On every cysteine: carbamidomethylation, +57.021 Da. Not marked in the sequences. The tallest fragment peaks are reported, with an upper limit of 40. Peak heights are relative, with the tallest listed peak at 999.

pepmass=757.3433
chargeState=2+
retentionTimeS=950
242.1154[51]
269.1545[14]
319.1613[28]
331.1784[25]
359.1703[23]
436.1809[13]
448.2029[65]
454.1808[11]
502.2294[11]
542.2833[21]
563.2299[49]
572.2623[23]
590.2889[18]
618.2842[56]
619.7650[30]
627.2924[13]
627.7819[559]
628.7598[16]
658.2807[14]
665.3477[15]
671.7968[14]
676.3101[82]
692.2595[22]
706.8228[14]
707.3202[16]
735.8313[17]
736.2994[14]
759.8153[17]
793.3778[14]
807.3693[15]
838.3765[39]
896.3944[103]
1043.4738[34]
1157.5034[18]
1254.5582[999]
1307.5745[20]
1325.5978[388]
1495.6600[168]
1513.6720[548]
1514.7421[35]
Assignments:
m/z 319.1613: y3 +N[+0.9840]GK
m/z 448.2029: y4 +E
m/z 563.2299: y5 +D
m/z 676.3101: y6 +L
m/z 896.3944: y8 +GY
m/z 1043.4738: y9 +F
m/z 1157.5034: y10 +N
m/z 1254.5582: y11 +P
m/z 627.7819: y11^2+
m/z 1325.5978: y12 +A
m/z 706.8228: y13^2+ +S
m/z 618.2842: b6
m/z 838.3765: b8 +GY
m/z 1307.5745: y12-H2O
m/z 242.1154: b3-H2O
m/z 658.2807: b7-NH3
m/z 590.2889: a6
m/z 1513.6720: parent
m/z 359.1703: int. PNF
m/z 707.3202: y13^2+ iso1
Call: TSAPNFGYLDEN[+0.9840]GK
Estimated probability: 95%
PTMs: deamidation on N12
Formula: C66H96N16O25
Error: -0.8 ppm
Explained intensity: 86%
Species: Akkermansia muciniphila
Observed mass: 1512.672 Da
Order not shown by the fragments: G7-Y8, N12-K14

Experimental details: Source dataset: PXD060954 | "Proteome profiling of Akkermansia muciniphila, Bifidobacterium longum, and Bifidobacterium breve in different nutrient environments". organism=Akkermansia muciniphila ATCC BAA-835. Sample conditions: strain: ATCC BAA-835; treatment: monoculture; medium: BHI base medium; material: cell pellet; time: 24 h. Proteins were proteolysed with trypsin. Mass spectrometer: timsTOF Pro.